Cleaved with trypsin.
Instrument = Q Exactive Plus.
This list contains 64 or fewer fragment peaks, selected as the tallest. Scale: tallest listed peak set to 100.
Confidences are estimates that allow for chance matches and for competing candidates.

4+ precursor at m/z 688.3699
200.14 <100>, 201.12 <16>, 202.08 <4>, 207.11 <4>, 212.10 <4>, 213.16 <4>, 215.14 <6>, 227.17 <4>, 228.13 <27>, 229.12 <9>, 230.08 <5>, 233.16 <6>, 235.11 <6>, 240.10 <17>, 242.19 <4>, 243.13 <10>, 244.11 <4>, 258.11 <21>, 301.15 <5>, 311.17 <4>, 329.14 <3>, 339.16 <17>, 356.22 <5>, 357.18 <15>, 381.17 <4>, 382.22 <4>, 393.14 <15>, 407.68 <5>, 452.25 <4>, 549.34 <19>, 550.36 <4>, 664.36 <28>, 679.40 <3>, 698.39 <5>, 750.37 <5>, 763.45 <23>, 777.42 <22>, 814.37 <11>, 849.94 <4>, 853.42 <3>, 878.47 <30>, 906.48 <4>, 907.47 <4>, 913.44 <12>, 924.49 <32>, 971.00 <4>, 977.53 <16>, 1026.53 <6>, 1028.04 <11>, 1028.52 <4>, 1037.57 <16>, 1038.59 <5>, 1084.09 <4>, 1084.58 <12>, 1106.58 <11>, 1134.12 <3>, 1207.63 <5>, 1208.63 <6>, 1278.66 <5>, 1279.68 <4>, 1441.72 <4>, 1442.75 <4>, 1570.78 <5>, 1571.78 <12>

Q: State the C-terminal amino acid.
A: Lysine, written K.

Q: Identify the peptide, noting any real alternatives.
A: NIEQVLLELKEYATEVDVDFVRK 99%

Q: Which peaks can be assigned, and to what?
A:
549.34  y4
763.45  y6 +VD
382.22  y6²⁺
878.47  y7 +D
977.53  y8 +V
1106.58  y9 +E
1207.63  y10 +T
1278.66  y11 +A
1441.72  y12 +Y
1570.78  y13 +E
849.94  y14²⁺ +K
906.48  y15²⁺ +L
971.00  y16²⁺ +E
1084.09  y18²⁺ +LL
228.13  b2 +NI
357.18  b3 +E
339.16  b3-H2O
200.14  a2
207.11  YA-CO internal
213.16  VL internal
215.14  IE-CO internal
227.17  LL internal
235.11  YA internal
240.10  EQ-H2O internal
242.19  LK internal
243.13  IE internal
258.11  EQ internal
356.22  LLE internal
1208.63  y10 13C

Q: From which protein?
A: Beta-adaptin appendage C-terminal subdomain domain-containing protein (PtAP1/2beta, B7S4C6), residues 355 to 377.

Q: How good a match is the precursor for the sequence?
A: The error is -1.2 ppm relative to the theoretical m/z of 688.3707.